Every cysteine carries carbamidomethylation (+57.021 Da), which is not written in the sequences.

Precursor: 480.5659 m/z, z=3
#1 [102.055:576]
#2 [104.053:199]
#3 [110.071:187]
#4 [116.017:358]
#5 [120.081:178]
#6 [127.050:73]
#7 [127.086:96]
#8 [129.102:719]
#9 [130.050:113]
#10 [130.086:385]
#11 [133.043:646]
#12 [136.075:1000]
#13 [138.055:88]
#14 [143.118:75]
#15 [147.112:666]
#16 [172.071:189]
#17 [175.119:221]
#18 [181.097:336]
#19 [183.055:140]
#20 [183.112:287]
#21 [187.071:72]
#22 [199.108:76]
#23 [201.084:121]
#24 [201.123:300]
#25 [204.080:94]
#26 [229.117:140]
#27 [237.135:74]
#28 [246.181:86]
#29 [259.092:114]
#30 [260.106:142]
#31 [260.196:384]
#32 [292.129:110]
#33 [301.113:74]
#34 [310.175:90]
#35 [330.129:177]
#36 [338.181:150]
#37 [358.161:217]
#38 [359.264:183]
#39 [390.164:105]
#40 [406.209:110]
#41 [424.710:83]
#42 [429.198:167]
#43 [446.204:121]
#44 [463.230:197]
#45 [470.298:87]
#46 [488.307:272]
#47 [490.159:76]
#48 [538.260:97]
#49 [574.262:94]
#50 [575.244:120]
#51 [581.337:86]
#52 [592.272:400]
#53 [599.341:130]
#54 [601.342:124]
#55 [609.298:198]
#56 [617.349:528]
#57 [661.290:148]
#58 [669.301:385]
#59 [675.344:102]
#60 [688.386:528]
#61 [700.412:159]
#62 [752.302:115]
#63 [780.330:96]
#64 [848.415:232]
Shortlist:
1. KYNGECAEEVIK: very strong
PTMs: only the fixed ones
Molecular formula: C61H98N16O22S
Calculated mass: 1438.6762 Da
Mass error: -0.2 ppm
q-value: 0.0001
Observed mass: 1438.676 Da
Labelled peaks: 147.112 -> y1; 260.196 -> y2; 359.264 -> y3; 488.307 -> y4; 617.349 -> y5; 688.386 -> y6; 848.415 -> y7; 424.710 -> y7++; 406.209 -> b3; 463.230 -> b4; 592.272 -> b5; 752.302 -> b6; 129.102 -> y1-H2O; 130.086 -> y1-NH3; 470.298 -> y4-H2O; 599.341 -> y5-H2O; 446.204 -> b4-NH3; 574.262 -> b5-H2O; 575.244 -> b5-NH3; 172.071 -> int NG; 187.071 -> int GE; 201.123 -> int EV-CO; 229.117 -> int EV; 259.092 -> int EE; 301.113 -> int NGE; 330.129 -> int AEE; 358.161 -> int EEV; 429.198 -> int AEEV; 490.159 -> int ECAE; 102.055 -> immonium E; 133.043 -> immonium C(cam); 136.075 -> immonium Y

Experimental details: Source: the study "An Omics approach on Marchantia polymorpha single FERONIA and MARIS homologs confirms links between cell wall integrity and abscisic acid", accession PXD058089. The biological source of the sample is Marchantia polymorpha. Sample conditions: run type: fraction series; material: thallus with rhizoids; pooled conditions: Tak-1, Tak-2, Mpfer-1, Mpmri-1; extract: strong cation exchange fractionation; fraction: SCX fraction 7. Proteolysis: trypsin. Recorded with HCD fragmentation (instrument: Q Exactive Plus).